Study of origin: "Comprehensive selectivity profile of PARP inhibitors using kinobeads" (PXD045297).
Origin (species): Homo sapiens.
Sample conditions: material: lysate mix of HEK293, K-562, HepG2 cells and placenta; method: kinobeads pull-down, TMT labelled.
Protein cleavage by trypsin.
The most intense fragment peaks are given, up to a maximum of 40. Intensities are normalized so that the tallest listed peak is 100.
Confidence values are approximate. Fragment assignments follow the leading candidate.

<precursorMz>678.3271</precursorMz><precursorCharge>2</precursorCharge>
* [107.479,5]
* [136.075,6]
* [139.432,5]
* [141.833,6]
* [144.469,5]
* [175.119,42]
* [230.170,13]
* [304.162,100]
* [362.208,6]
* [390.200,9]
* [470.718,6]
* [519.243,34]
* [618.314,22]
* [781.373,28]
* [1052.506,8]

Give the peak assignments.
y1 175.119, y2 304.162, b1 390.200, b2 519.243, b3 618.314, b4 781.373, a1 362.208, Y immonium 136.075, whole tag 230.170

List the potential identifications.
[TMT6plex]-C[Carbamidomethyl]EVYVGDER
How sure: 99%
Not ruled out: nothing close